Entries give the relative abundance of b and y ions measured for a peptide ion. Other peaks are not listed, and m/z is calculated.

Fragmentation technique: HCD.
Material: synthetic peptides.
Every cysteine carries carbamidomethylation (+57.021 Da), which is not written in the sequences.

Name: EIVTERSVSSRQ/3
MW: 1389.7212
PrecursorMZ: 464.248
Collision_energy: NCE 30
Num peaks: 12
147.0764 11 y1
243.1339 4 b2
390.2096 4 y3
410.2252 9 y7(2+)
474.7465 18 y8(2+)
477.2416 18 y4
525.2703 100 y9(2+)
574.8046 83 y10(2+)
576.3100 5 y5
622.8333 1 b11(2+)
631.3466 5 y11(2+)
663.3420 4 y6

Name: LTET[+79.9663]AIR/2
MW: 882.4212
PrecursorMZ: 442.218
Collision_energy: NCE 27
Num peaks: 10
175.1190 28 y1
215.1390 53 b2
288.2030 16 y2
335.1520 4 y5(2+)
344.1816 2 b3
359.2401 30 y3
385.6758 30 y6(2+)
540.2542 11 y4
669.2968 45 y5
770.3444 100 y6

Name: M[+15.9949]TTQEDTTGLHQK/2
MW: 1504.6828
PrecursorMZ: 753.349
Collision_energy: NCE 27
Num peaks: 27
147.1128 10 y1
249.0903 100 b2
275.1714 34 y2
350.1380 20 b3
412.2303 59 y3
478.1966 17 b4
525.3143 10 y4
578.7833 3 y10(2+)
582.3358 33 y5
607.2392 23 b5
629.3071 75 y11(2+)
679.8309 12 y12(2+)
680.2959 15 b12(2+)
683.3835 31 y6
722.2662 15 b6
784.4312 49 y7
823.3138 3 b7
899.4581 74 y8
924.3615 2 b8
981.3830 3 b9
1028.5007 91 y9
1094.4670 6 b10
1156.5593 59 y10
1231.5260 24 b11
1257.6069 73 y11
1358.6547 8 y12
1359.5845 8 b12

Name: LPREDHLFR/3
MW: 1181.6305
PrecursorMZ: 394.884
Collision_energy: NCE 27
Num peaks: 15
175.1190 15 y1
286.6688 7 y4(2+)
306.1610 2 b5(2+)
322.1874 18 y2
344.1823 4 y5(2+)
374.6905 12 b6(2+)
431.2325 2 b7(2+)
435.2714 27 y3
486.7541 3 y7(2+)
496.2878 3 b4
535.2805 100 y8(2+)
572.3303 8 y4
611.3148 13 b5
748.3737 7 b6
816.3999 2 y6

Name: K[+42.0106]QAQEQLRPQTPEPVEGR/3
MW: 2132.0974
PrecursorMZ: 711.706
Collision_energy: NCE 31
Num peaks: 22
175.1190 1 y1
232.1404 8 y2
299.1714 27 b2
370.2085 9 b3
498.2671 2 b4
512.7803 4 b8(2+)
555.2829 1 y10(2+)
557.3042 11 y5
627.3097 1 b5
633.3335 10 y11(2+)
686.3468 1 y6
689.8755 7 y12(2+)
753.9048 12 y13(2+)
783.3995 9 y7
818.4261 21 y14(2+)
882.4554 25 y15(2+)
884.4472 2 y8
917.9739 100 y16(2+)
951.4894 1 b16(2+)
982.0032 16 y17(2+)
1024.5535 2 b8
1109.5586 8 y10

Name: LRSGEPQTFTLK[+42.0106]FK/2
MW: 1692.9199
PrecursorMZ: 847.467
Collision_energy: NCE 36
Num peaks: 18
147.1128 65 y1
270.1924 8 b2
294.1812 100 y2
435.2274 17 b8(2+)
464.2867 63 y3
508.7616 5 b9(2+)
543.2885 96 b5
559.2855 21 b10(2+)
577.3708 15 y4
678.4185 9 y5
768.3999 37 b7
869.4476 28 b8
926.5346 8 y7
1016.5160 24 b9
1117.5636 47 b10
1151.6459 19 y9
1230.6477 61 b11
1400.7533 46 b12

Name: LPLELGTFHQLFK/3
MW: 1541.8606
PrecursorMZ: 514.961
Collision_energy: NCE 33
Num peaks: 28
147.1128 55 y1
211.1441 100 b2
294.1812 49 y2
324.2282 4 b3
336.6950 28 y5(2+)
407.2653 17 y3
410.2292 13 y6(2+)
453.2708 26 b4
460.7531 6 y7(2+)
489.2638 38 y8(2+)
535.3239 32 y4
545.8058 79 y9(2+)
568.8086 32 b10(2+)
610.3271 74 y10(2+)
625.3506 4 b11(2+)
666.8691 83 y11(2+)
672.3828 51 y5
715.3956 53 y12(2+)
724.4240 2 b7
819.4512 28 y6
871.4924 2 b8
920.4988 15 y7
977.5203 74 y8
1008.5513 2 b9
1090.6044 43 y9
1136.6099 4 b10
1219.6470 23 y10
1332.7311 4 y11

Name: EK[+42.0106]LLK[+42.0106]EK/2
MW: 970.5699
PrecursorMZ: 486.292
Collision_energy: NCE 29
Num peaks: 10
147.1128 20 y1
276.1554 15 y2
300.1554 16 b2
413.2395 29 b3
446.2609 41 y3
526.3235 12 b4
559.3450 86 y4
672.4291 100 y5
696.4291 4 b5
825.4716 2 b6

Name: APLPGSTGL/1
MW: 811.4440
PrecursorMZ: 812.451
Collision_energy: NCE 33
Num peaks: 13
169.0972 6 b2
189.1234 1 y2
282.1812 3 b3
290.1711 2 y3
377.2031 2 y4
379.2340 2 b4
434.2245 1 y5
436.2554 2 b5
523.2875 2 b6
531.2773 100 y6
624.3351 2 b7
644.3614 5 y7
741.4141 2 y8

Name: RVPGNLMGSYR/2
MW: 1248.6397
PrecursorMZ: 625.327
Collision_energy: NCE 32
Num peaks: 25
175.1190 60 y1
256.1768 38 b2
319.1927 3 b6(2+)
338.1823 5 y2
384.7129 2 b7(2+)
410.2510 2 b4
413.2236 5 b8(2+)
425.2143 2 y3
456.7396 2 b9(2+)
482.2358 9 y4
497.7424 28 y9(2+)
524.2939 12 b5
538.2713 2 b10(2+)
547.2766 5 y10(2+)
613.2762 11 y5
637.3780 20 b6
726.3604 7 y6
768.4185 21 b7
825.4399 14 b8
840.4033 4 y7
897.4247 9 y8
912.4720 20 b9
994.4775 100 y9
1075.5353 19 b10
1093.5459 38 y10

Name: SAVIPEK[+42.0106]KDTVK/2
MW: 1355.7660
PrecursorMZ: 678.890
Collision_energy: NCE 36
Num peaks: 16
147.1128 10 y1
159.0764 38 b2
246.1812 2 y2
258.1448 98 b3
347.2289 5 y3
371.2289 3 b4
445.2531 2 y7(2+)
462.2558 9 y4
493.7795 45 y8(2+)
550.3215 5 y9(2+)
590.3508 11 y5
760.4564 17 y6
889.4989 10 y7
986.5517 100 y8
1099.6357 11 y9
1198.7042 1 y10

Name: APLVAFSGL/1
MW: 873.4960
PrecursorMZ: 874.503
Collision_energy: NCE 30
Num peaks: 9
169.0972 24 b2
276.1554 15 y3
282.1812 70 b3
381.2496 100 b4
423.2238 8 y4
452.2867 65 b5
593.3293 8 y6
599.3552 31 b6
686.3872 9 b7

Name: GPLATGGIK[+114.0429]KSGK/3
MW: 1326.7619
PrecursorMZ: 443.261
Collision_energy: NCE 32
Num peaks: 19
147.1128 15 y1
155.0815 91 b2
204.1343 13 y2
268.1656 18 b3
291.1663 21 y3
331.2032 6 y5(2+)
339.2027 5 b4
387.7452 13 y6(2+)
416.2560 22 y7(2+)
419.2613 21 y4
444.7667 54 y8(2+)
495.2906 88 y9(2+)
530.8091 100 y10(2+)
587.3511 64 y11(2+)
661.3992 46 y5
774.4832 12 y6
831.5047 20 y7
888.5261 50 y8
989.5738 23 y9

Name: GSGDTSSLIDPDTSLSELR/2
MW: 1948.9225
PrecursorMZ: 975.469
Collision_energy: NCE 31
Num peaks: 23
145.0608 3 b2
175.1190 7 y1
202.0822 1 b3
288.2030 8 y2
317.1092 6 b4
417.2456 2 y3
418.1569 6 b5
504.2776 4 y4
505.1889 3 b6
592.2209 3 b7
617.3617 2 y5
704.3937 4 y6
705.3050 4 b8
805.4414 20 y7
818.3890 2 b9
920.4683 4 y8
933.4160 1 b10
1017.5211 100 y9
1132.5481 44 y10
1245.6321 26 y11
1358.7162 9 y12
1445.7482 8 y13
1532.7803 6 y14